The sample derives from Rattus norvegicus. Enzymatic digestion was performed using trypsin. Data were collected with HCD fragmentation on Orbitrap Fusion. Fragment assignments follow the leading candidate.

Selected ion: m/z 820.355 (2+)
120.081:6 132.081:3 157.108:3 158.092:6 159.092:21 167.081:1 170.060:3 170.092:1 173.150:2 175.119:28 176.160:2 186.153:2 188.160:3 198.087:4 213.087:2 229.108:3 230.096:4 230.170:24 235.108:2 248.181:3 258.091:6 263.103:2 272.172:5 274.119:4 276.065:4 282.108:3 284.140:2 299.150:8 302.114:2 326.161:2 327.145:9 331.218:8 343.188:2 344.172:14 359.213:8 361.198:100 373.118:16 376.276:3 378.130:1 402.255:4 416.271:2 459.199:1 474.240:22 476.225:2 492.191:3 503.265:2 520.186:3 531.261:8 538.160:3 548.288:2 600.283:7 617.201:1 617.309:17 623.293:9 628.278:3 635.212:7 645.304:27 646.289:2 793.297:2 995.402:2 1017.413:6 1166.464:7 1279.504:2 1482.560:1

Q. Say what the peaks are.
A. [(175.12, "y1 +R"), (361.20, "y2 +W"), (476.23, "y3 +D"), (623.29, "y4 +F"), (995.40, "y7 +PC(+57.02)D"), (1166.46, "y9 +GN"), (359.21, "b1 +(+229.16)-E"), (474.24, "b2 +D"), (531.26, "b3 +G"), (645.30, "b4 +N"), (1017.41, "b7 +PC(+57.02)D"), (1279.50, "b9 +FD"), (157.11, "y1-H2O"), (158.09, "y1-NH3"), (343.19, "y2-H2O"), (344.17, "y2-NH3"), (459.20, "y3-NH3"), (628.28, "b4-NH3"), (331.22, "a1"), (503.27, "a3"), (617.31, "a4"), (230.10, "int(PC(+57.02)-CO)"), (235.11, "int(DF-CO)"), (258.09, "int(PC(+57.02))"), (263.10, "int(DF)"), (274.12, "int(DW-CO)"), (276.07, "int(C(+57.02)D)"), (302.11, "int(DW)"), (373.12, "int(PC(+57.02)D)"), (378.13, "int(DFD)"), (520.19, "int(PC(+57.02)DF)"), (538.16, "int(C(+57.02)DFD)"), (635.21, "int(PC(+57.02)DFD)"), (120.08, "immonium F"), (159.09, "immonium W"), (230.17, "cleaved tag")]

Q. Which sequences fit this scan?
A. (+229.16)-EDGNPC(+57.02)DFDWR 99%

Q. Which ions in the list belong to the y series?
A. y1, y2, y3, y4, y7 and y9.

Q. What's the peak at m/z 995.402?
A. m/z 995.402, ion y7, the last 7 residues (PCDFDWR), charge 1+.

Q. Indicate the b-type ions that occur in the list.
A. b1, b2, b3, b4, b7 and b9.

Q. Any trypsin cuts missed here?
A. Missed cleavages: none.